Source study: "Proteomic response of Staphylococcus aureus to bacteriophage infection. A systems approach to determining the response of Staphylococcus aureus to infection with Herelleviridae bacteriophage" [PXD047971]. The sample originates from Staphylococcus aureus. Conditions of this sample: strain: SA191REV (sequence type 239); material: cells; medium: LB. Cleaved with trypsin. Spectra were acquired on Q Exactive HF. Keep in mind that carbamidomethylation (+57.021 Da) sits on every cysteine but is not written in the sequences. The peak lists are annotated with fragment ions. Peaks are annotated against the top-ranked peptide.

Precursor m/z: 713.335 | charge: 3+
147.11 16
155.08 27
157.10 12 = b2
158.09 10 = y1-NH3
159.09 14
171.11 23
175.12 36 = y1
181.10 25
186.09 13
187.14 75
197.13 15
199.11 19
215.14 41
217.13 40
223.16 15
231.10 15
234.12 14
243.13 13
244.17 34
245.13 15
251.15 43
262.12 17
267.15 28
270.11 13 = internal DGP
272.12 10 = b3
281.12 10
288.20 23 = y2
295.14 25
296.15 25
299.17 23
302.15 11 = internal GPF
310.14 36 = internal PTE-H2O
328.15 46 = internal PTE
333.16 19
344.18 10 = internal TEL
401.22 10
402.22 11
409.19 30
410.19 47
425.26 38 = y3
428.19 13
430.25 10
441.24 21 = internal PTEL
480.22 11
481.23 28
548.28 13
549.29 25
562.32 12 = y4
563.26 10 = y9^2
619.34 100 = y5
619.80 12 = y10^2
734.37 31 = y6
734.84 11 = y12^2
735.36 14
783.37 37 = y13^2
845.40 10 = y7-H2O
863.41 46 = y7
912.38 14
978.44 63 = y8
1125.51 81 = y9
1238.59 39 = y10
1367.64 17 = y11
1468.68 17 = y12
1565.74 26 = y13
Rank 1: VGDGPFPTELFDEDGHHIR (firm, 99%)
Mods: none
Elemental formula: C95H136N26O31
Bonds covered: 15 of 18
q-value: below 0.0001
Species: Staphylococcus aureus
Observed mass: 2136.983 Da
Stretches of unproven order: V1-G2, G4-F6